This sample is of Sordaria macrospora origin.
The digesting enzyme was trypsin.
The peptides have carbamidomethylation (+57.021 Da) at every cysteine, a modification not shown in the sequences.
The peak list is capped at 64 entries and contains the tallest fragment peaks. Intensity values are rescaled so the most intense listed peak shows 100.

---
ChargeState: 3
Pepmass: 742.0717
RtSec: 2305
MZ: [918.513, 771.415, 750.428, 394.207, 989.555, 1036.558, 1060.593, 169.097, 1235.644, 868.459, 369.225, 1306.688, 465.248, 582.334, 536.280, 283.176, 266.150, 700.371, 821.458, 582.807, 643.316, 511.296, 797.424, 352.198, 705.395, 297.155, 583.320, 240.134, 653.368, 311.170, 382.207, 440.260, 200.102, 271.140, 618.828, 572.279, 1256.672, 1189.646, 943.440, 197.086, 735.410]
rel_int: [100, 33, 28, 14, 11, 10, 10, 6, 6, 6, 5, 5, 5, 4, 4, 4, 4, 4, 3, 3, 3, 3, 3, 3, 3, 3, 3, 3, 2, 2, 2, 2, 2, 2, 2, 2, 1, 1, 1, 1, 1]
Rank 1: KPAGFGAAAPPAQAAPAPAAAAPPR, probability 0.99
Theoretical neutral mass: 2223.1913 Da; Precursor error: +0.9 ppm; Matched intensity: 92%; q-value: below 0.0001; Species: Sordaria macrospora; Observed mass: 2223.193 Da
Identified fragments:
* 918.513 = y10
* 771.415 = b9
* 750.428 = y8
* 394.207 = int. PPAQ
* 989.555 = y11
* 1036.558 = b12
* 1060.593 = y12
* 169.097 = b4-17(2+)
* 1235.644 = b14
* 868.459 = b10
* 369.225 = y3
* 1306.688 = b15
* 465.248 = int. PPAQA
* 582.334 = y6
* 536.280 = int. PPAQAA
* 266.150 = int. APP
* 700.371 = b8
* 821.458 = y9
* 582.807 = b13(2+)
* 511.296 = y5
* 352.198 = y3-17
* 297.155 = int. PAQ
* 240.134 = int. AAP
* 653.368 = y7
* 311.170 = int. AAAP
* 382.207 = int. PAAAA
* 440.260 = y4
* 200.102 = int. AQ
* 271.140 = b6-17(2+)